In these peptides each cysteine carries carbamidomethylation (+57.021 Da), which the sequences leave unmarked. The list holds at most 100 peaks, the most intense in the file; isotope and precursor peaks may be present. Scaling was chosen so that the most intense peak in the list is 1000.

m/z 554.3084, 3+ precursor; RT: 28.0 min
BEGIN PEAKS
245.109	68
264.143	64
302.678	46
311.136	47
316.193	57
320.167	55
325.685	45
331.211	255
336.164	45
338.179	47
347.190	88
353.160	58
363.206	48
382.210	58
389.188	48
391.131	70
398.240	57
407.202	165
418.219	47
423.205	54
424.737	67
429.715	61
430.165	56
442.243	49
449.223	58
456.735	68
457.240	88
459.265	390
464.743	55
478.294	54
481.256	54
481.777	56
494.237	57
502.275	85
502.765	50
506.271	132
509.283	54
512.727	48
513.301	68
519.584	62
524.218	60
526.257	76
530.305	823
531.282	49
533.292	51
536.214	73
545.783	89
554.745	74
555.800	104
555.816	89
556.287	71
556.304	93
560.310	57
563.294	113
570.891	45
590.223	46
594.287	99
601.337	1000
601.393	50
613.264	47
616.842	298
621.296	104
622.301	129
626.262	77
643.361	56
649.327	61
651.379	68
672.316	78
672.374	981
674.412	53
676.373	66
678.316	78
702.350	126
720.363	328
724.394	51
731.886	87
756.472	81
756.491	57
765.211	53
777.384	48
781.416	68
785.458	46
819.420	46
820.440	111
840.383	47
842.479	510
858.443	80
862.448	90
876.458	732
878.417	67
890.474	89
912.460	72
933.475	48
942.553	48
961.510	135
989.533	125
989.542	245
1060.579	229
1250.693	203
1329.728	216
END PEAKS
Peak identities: y3 at 331.21 | PHT internal at 336.16 | PHTA internal at 407.20 | y4-NH3 at 442.24 | y4 at 459.27 | PHTAV internal at 506.27 | y5 at 530.31 | PHTAVG internal at 563.29 | y6 at 601.34 | y13-H2O++ at 616.84 | b6 at 649.33 | y7 at 672.37 | b7-H2O at 702.35 | b7 at 720.36 | y15++ at 731.89 | y16++ at 781.42 | y8 at 785.46 | b8 at 819.42 | y9 at 842.48 | b9-H2O at 858.44 | b9 at 876.46 | b10 at 989.54 | b11 at 1060.58 | y13 at 1250.69 | y14-H2O at 1329.73
Top hit: VVDPHTAVGLAAAQGVR (confident, 99%)
Mods: none
Monoisotopic mass: 1659.9057 Da
Error: -1.4 ppm
Share of listed intensity explained: 59%
Taxon: Caulobacter vibrioides
Precursor neutral mass: 1659.903 Da
Residues the ladder does not order: D3-P4, H5-T6, G15-R17

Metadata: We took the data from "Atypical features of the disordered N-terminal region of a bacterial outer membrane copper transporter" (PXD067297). The sample was taken from Caulobacter vibrioides NA1000. Sample conditions: strain: NA1000; medium: PYE. The digest was prepared with trypsin. The experiment used timsTOF Pro as its mass spectrometer.